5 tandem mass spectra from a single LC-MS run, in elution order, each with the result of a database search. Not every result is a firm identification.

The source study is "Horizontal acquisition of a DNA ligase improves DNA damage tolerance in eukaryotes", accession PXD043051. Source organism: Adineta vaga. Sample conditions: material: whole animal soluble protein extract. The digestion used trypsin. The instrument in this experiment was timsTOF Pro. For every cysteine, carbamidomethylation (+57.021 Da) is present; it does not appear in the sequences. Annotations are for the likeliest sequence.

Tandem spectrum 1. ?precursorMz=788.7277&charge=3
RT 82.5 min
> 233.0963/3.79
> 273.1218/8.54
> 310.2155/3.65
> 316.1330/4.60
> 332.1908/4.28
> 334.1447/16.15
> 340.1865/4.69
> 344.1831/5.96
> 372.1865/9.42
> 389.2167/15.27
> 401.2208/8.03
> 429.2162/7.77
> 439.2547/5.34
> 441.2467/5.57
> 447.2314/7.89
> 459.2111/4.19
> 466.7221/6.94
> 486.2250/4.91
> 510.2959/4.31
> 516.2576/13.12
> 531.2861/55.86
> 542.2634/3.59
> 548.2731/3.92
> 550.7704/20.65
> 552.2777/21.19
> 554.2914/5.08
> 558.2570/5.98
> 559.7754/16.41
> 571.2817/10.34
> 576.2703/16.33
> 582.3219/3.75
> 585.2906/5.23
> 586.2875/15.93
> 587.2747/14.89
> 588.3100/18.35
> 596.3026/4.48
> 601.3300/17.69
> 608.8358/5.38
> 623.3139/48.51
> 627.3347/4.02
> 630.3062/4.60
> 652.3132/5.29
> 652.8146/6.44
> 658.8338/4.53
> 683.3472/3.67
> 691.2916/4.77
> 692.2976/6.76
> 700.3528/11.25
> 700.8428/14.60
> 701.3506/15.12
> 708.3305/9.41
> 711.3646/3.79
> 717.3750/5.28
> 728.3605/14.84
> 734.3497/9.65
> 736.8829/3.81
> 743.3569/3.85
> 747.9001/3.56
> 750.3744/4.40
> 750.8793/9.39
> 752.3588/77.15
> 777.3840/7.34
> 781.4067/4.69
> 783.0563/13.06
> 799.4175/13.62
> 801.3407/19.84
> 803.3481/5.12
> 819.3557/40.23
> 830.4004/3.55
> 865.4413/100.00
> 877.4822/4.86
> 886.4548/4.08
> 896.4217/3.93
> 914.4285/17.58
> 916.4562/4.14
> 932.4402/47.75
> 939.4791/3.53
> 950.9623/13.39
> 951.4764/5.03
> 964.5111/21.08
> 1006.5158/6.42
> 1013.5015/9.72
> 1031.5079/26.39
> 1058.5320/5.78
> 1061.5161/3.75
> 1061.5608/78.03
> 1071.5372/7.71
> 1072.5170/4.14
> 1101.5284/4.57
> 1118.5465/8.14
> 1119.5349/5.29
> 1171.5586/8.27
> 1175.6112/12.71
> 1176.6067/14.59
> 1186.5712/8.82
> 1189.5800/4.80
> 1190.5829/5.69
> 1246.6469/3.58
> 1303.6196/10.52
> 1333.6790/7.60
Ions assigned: 332.1908 y3 | 389.2167 y4 | 552.2777 y5 | 623.3139 y6 | 752.3588 y7 | 865.4413 y8 | 964.5111 y9 | 1061.5608 y10 | 531.2861 y10++ | 1175.6112 y11 | 588.3100 y11++ | 1246.6469 y12 | 1333.6790 y13 | 711.3646 y20+++ | 233.0963 b2 | 334.1447 b3 | 447.2314 b4 | 576.2703 b5 | 691.2916 b6 | 819.3557 b7 | 932.4402 b8 | 1031.5079 b9 | 1118.5465 b10 | 1189.5800 b11 | 1303.6196 b12 | 372.1865 y4-NH3 | 734.3497 y7-H2O | 658.8338 y13-NH3++ | 886.4548 y17-NH3++ | 950.9623 y18-NH3++ | 316.1330 b3-H2O | 429.2162 b4-H2O | 558.2570 b5-H2O | 801.3407 b7-H2O | 914.4285 b8-H2O | 1013.5015 b9-H2O | 1171.5586 b11-H2O | 548.2731 a5 | 783.0563 precursor-NH3+++ | 273.1218 int. SAN | 310.2155 int. PVL | 344.1831 int. TLE | 439.2547 int. PVLE | 459.2111 int. TLED | 510.2959 int. PVLEA | 1176.6067 y11 iso1 | 1190.5829 b11 iso1
Peptide call: TMTLEDQIVSANPVLEAYGNAK
Probability: 99%
Bonds covered: 18 of 21
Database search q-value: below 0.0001
Stretches of unproven order: T1-M2, N20-K22

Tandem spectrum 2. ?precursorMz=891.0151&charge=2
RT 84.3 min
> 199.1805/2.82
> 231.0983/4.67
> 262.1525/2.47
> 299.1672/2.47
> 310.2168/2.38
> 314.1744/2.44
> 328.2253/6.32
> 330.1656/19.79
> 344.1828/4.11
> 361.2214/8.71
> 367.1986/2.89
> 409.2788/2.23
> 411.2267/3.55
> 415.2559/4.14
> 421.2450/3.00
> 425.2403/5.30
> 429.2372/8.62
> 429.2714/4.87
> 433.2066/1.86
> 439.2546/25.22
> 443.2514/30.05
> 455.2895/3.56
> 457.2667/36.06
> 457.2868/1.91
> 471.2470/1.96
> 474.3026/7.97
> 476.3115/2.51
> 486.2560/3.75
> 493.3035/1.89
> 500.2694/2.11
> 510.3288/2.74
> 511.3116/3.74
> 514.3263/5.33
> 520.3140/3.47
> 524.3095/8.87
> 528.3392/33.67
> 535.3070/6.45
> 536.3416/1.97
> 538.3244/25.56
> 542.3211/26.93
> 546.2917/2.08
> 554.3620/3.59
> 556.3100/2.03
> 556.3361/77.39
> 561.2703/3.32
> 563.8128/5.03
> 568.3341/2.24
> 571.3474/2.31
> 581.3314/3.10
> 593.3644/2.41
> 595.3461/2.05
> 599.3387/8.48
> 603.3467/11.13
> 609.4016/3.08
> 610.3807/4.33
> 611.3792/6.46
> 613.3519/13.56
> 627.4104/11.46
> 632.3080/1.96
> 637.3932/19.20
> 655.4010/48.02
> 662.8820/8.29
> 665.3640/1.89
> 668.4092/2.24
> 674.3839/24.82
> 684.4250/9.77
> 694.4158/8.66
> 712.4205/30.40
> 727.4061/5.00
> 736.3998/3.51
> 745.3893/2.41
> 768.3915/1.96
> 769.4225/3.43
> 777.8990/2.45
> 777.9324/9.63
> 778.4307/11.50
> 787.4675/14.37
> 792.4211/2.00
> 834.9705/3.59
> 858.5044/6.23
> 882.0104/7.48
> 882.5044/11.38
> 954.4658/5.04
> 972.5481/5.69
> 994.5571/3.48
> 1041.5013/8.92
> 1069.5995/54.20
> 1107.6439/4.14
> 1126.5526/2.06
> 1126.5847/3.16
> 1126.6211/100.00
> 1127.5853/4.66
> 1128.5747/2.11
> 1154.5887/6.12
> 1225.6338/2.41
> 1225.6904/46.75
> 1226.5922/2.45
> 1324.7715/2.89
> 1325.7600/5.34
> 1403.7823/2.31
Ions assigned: 262.1525 y2 | 361.2214 y3 | 474.3026 y4 | 603.3467 y5 | 674.3839 y6 | 787.4675 y7 | 858.5044 y8 | 972.5481 y9 | 1069.5995 y10 | 535.3070 y10++ | 1126.6211 y11 | 563.8128 y11++ | 1225.6904 y12 | 613.3519 y12++ | 1324.7715 y13 | 662.8820 y13++ | 727.4061 y14++ | 777.9324 y15++ | 328.2253 b3 | 457.2667 b4 | 556.3361 b5 | 655.4010 b6 | 712.4205 b7 | 994.5571 b10 | 1107.6439 b11 | 421.2450 y8-NH3++ | 769.4225 y15-NH3++ | 310.2168 b3-H2O | 439.2546 b4-H2O | 538.3244 b5-H2O | 637.3932 b6-H2O | 694.4158 b7-H2O | 1403.7823 b14-NH3 | 199.1805 a2 | 429.2714 a4 | 528.3392 a5 | 627.4104 a6 | 684.4250 a7 | 882.0104 precursor-H2O++ | 882.5044 precursor-NH3++ | 231.0983 int. TE | 330.1656 int. TEV | 344.1828 int. LTE | 429.2372 int. TEVV | 443.2514 int. LTEV | 778.4307 y15++ iso1
Peptide call: LLTEVVGPNAIAEIVSR
Probability: 99%
Bonds covered: 14 of 16
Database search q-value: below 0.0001
Stretches of unproven order: S16-R17

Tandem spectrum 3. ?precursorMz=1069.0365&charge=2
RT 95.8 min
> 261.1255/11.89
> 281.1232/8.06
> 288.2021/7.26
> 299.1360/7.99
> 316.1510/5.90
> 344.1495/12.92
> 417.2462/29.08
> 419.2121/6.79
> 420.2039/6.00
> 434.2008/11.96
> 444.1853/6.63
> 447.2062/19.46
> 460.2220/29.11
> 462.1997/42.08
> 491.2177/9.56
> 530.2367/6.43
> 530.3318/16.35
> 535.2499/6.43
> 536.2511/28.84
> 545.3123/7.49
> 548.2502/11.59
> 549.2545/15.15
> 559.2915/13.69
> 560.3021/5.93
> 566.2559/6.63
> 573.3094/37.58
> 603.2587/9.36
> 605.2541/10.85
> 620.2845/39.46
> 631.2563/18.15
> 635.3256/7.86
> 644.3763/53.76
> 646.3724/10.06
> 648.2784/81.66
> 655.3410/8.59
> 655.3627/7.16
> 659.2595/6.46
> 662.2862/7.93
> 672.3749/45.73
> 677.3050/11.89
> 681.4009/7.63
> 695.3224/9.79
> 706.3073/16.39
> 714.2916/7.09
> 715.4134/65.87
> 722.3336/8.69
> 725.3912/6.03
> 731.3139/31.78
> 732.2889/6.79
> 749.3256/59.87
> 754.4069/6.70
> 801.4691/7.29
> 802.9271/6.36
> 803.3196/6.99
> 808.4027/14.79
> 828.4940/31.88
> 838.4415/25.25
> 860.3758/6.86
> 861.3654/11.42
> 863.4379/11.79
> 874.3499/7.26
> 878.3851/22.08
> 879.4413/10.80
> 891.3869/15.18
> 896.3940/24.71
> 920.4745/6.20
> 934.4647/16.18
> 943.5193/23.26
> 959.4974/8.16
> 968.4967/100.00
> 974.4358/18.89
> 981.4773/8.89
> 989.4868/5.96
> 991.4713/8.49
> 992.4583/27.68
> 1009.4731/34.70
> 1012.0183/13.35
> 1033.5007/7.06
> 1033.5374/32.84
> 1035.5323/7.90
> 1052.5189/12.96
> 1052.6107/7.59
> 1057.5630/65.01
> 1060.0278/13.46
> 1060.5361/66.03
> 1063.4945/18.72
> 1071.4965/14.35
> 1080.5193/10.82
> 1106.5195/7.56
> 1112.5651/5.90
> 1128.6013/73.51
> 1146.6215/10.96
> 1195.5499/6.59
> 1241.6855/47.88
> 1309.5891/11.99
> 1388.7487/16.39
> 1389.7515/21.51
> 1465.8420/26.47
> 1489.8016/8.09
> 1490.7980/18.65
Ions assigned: 288.2021 y2 | 417.2462 y3 | 530.3318 y4 | 644.3763 y5 | 715.4134 y6 | 828.4940 y7 | 943.5193 y8 | 1057.5630 y9 | 1128.6013 y10 | 1241.6855 y11 | 1388.7487 y12 | 1489.8016 y13 | 838.4415 y14++ | 968.4967 y16++ | 1012.0183 y17++ | 299.1360 b3 | 462.1997 b4 | 648.2784 b5 | 749.3256 b6 | 896.3940 b7 | 1009.4731 b8 | 1080.5193 b9 | 1309.5891 b11 | 959.4974 y16-H2O++ | 281.1232 b3-H2O | 444.1853 b4-H2O | 631.2563 b5-NH3 | 731.3139 b6-H2O | 732.2889 b6-NH3 | 878.3851 b7-H2O | 991.4713 b8-H2O | 992.4583 b8-NH3 | 1063.4945 b9-NH3 | 434.2008 a4 | 620.2845 a5 | 981.4773 a8 | 1052.5189 a9 | 1060.0278 precursor-H2O++ | 1060.5361 precursor-NH3++ | 261.1255 int. PY | 447.2062 int. PYW | 548.2502 int. PYWT | 695.3224 int. PYWTF | 808.4027 int. PYWTFL | 1389.7515 y12 iso1
Peptide call: NSPYWTFLANDIANLEIR
Probability: 99%
Bonds covered: 16 of 17
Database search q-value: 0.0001
Stretches of unproven order: I17-R18
Looks chimeric with: DDLFNTNATIVADLVSACAK [z=2] - 491.2177 b4 | 536.2511 y5 | 605.2541 b5 | 706.3073 b6 | 891.3869 b8 | 934.4647 y9 | 1033.5374 y10 | 1146.6215 y11

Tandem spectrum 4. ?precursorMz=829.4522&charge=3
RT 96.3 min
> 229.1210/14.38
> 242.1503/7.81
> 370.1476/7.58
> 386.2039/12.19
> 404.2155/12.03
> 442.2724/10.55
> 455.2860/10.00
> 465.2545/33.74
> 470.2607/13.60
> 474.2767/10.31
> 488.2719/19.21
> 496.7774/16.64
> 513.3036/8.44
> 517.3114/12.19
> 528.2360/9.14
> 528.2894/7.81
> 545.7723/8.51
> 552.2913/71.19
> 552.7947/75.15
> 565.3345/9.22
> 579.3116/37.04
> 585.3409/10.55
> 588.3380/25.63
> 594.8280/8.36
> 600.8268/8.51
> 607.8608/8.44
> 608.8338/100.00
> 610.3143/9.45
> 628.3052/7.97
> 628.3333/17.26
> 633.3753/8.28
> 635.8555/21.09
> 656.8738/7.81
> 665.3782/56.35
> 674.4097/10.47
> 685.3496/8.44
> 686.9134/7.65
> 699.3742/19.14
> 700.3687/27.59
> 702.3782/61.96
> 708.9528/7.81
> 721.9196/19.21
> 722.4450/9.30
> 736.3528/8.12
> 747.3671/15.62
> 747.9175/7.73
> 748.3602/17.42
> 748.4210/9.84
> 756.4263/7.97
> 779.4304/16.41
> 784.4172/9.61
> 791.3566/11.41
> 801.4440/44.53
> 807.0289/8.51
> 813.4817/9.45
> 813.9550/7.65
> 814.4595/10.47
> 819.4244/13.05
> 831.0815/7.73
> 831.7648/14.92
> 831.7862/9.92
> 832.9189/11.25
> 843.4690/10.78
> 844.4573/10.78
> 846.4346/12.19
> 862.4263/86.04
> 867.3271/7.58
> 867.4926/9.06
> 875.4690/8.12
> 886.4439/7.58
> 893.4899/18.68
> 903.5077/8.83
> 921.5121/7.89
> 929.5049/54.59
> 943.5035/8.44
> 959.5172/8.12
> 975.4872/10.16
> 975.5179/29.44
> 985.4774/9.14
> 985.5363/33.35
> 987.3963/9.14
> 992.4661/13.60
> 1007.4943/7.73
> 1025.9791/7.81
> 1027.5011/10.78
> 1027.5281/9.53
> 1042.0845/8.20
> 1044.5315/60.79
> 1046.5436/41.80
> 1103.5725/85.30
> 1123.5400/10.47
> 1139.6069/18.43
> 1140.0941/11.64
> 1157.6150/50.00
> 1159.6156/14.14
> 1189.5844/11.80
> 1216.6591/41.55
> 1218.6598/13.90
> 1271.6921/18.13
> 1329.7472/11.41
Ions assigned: 404.2155 y3 | 588.3380 y5 | 702.3782 y6 | 801.4440 y7 | 929.5049 y8 | 465.2545 y8++ | 1044.5315 y9 | 1157.6150 y10 | 579.3116 y10++ | 635.8555 y11++ | 756.4263 y13++ | 442.2724 b4 | 513.3036 b5 | 628.3333 b6 | 699.3742 b7 | 862.4263 b8 | 975.5179 b9 | 1103.5725 b10 | 552.2913 b10++ | 1216.6591 b11 | 608.8338 b11++ | 1329.7472 b12 | 665.3782 b12++ | 721.9196 b13++ | 779.4304 b14++ | 843.4690 b15++ | 985.5363 b18++ | 1042.0845 b19++ | 386.2039 y3-H2O | 685.3496 y6-NH3 | 784.4172 y7-NH3 | 1027.5011 y9-NH3 | 1139.6069 y10-H2O | 747.9175 y13-NH3++ | 921.5121 y16-NH3++ | 610.3143 b6-H2O | 229.1210 int. ID | 242.1503 int. LQ | 455.2860 int. LLID | 470.2607 int. LIDQ | 552.7947 b10++ iso1 | 748.4210 y13-NH3++ iso1
Peptide call: KIAEADAYLQLLIDQVNALEQK
Probability: 99%
Bonds covered: 16 of 21
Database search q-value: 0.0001
Stretches of unproven order: K1-E4, E20-K22

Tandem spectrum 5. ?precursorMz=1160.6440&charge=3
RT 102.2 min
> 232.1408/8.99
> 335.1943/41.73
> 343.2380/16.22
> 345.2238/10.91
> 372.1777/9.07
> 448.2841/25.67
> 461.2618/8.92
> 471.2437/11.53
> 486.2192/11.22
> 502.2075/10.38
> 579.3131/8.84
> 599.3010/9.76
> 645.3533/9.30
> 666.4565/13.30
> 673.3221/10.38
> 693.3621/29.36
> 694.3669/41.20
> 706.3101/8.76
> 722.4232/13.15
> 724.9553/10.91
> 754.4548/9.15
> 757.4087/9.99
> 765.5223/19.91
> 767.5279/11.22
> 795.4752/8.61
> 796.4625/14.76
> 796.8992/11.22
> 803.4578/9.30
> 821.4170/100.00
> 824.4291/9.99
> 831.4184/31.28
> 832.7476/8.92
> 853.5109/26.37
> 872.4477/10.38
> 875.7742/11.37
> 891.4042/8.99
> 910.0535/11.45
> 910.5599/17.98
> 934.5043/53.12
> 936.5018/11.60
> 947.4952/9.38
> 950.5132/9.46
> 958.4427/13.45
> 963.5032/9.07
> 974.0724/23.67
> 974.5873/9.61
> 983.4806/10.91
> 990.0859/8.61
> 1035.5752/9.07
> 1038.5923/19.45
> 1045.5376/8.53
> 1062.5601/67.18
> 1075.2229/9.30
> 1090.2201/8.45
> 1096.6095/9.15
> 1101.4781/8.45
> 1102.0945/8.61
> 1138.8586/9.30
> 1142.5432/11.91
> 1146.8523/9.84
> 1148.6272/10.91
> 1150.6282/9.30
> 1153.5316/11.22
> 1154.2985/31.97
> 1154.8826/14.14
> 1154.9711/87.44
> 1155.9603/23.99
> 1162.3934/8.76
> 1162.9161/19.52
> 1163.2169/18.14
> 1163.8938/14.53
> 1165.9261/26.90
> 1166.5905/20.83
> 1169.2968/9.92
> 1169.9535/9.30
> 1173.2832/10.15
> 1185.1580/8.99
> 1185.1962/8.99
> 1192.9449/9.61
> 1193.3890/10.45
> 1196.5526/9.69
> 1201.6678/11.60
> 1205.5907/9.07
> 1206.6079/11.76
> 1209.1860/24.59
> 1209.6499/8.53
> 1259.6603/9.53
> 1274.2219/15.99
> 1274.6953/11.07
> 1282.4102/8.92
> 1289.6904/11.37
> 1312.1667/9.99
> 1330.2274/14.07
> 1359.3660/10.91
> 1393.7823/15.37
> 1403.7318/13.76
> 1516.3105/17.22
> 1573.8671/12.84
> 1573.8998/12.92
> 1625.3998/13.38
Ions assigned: 335.1943 y3 | 448.2841 y4 | 579.3131 y5 | 693.3621 y6 | 821.4170 y7 | 934.5043 y8 | 1062.5601 y9 | 1289.6904 y11 | 645.3533 y11++ | 1403.7318 y12 | 831.4184 y14++ | 343.2380 b3 | 666.4565 b6 | 765.5223 b7 | 853.5109 b15++ | 910.0535 b16++ | 1209.6499 b21++ | 1330.2274 b23++ | 1045.5376 y9-NH3 | 1154.9711 precursor-NH3+++ | 372.1777 int. EEL | 471.2437 int. EVLE | 486.2192 int. LEEN | 910.5599 b16++ iso1
Peptide call: TKLPLIVVEEELIEVLEENQVQLQNMLTSK
Probability: 50%
Next best: TKLPLIVVQEELIEVLEENQVQLQNMLTSK via the M+1 peak, probability 35%
More than one peptide fits the precursor and some of the fragments.